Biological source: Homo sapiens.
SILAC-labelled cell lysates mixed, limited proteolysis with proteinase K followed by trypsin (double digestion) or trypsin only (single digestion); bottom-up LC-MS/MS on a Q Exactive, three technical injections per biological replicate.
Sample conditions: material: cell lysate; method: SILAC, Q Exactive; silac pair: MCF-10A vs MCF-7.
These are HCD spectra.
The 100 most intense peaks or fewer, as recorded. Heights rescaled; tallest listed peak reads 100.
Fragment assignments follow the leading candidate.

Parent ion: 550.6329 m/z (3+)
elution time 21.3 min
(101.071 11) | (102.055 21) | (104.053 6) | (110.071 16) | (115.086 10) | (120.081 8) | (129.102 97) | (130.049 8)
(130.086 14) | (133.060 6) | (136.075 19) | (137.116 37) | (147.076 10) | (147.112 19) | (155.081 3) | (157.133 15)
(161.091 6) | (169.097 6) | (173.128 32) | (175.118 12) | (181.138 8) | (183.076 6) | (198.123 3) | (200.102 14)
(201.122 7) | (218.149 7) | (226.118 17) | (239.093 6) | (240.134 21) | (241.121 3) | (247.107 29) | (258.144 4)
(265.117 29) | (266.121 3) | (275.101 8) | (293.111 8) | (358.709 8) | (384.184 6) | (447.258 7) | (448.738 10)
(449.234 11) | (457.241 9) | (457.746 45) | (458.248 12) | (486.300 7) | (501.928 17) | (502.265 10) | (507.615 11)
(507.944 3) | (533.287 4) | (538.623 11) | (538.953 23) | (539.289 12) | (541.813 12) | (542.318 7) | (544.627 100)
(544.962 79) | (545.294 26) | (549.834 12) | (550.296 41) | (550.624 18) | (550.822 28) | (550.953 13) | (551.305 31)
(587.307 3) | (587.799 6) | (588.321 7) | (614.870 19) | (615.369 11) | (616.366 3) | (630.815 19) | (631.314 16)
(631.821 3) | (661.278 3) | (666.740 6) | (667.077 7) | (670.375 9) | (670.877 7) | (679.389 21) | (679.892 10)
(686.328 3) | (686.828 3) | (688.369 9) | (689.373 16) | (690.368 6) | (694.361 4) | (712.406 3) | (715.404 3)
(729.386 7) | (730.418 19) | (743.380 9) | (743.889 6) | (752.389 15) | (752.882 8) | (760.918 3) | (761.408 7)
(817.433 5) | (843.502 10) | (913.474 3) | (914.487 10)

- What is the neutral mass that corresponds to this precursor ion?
  M = (m/z − 1.00728) × 3 = 1648.877 Da.

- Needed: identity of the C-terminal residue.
  K (lysine).

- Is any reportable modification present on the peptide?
  No modification to report.

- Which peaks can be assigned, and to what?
  m/z 147.11: y1
m/z 218.15: y2
m/z 730.42: y6
m/z 843.50: y7
m/z 486.30: y8 2+
m/z 614.87: y10 2+
m/z 679.39: y11 2+
m/z 760.92: y12 2+
m/z 507.62: y12 3+
m/z 293.11: b2
m/z 752.39: b12 2+
m/z 129.10: y1-H2O
m/z 130.09: y1-NH3
m/z 201.12: y2-NH3
m/z 712.41: y6-H2O
m/z 541.81: y9-H2O 2+
m/z 670.38: y11-H2O 2+
m/z 275.10: b2-H2O
m/z 661.28: b5-H2O
m/z 743.38: b12-H2O 2+
m/z 102.06: a1
m/z 265.12: a2
m/z 544.63: precursor-H2O 3+
m/z 136.08: Imm-Y
m/z 266.12: a2 isotope
m/z 507.94: y12 3+ isotope
m/z 542.32: y9-H2O 2+ isotope
m/z 544.96: precursor-H2O 3+ isotope
m/z 545.29: precursor-H2O 3+ 2nd isotope
m/z 615.37: y10 2+ isotope
m/z 670.88: y11-H2O 2+ isotope
m/z 679.89: y11 2+ isotope
m/z 743.89: b12-H2O 2+ isotope

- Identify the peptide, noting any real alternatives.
  EYEKEKLNERLAK
ID confidence: 0.99